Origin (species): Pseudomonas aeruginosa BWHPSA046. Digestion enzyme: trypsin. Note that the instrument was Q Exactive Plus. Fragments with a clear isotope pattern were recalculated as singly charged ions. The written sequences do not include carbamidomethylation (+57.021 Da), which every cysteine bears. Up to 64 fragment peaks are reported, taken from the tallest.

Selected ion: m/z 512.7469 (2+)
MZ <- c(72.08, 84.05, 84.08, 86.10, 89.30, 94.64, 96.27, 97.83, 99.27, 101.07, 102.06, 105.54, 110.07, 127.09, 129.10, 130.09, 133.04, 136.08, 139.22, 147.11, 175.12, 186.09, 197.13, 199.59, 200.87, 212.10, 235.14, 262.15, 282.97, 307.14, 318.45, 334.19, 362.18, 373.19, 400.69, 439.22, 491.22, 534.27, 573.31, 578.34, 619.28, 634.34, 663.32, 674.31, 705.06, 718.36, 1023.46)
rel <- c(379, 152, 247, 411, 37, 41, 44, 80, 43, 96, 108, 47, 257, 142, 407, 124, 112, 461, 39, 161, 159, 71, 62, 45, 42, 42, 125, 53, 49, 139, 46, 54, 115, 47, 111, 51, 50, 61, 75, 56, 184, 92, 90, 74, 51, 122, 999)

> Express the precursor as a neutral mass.
M = (m/z − 1.00728) × 2 = 1023.479 Da.

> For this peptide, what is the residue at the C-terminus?
That is lysine (K).

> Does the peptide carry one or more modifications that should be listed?
Yes, the peptide carries cyclisation to pyroglutamate on the N-terminus.

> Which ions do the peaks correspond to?
72.08: Imm-V
84.05: a1
84.08: Imm-K-NH3
86.10: Imm-L/I
101.07: Imm-Q
102.06: Imm-E
110.07: Imm-H
129.10: y1-H2O
130.09: y1-NH3
133.04: Imm-C(cam)
147.11: y1
197.13: a2
307.14: y2
334.19: a3
362.18: b3
400.69: y6²⁺
491.22: b4
534.27: y4
619.28: b5
663.32: y5
718.36: b6

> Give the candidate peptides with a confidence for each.
(-17.03)-QLHEQVCK
Confidence: 99%

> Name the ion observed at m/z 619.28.
The signal at m/z 619.28 corresponds to b5, namely the first 5 residues (QLHEQ), charge 1+.

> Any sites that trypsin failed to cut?
No.

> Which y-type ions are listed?
y1, y2, y4, y5 and y6.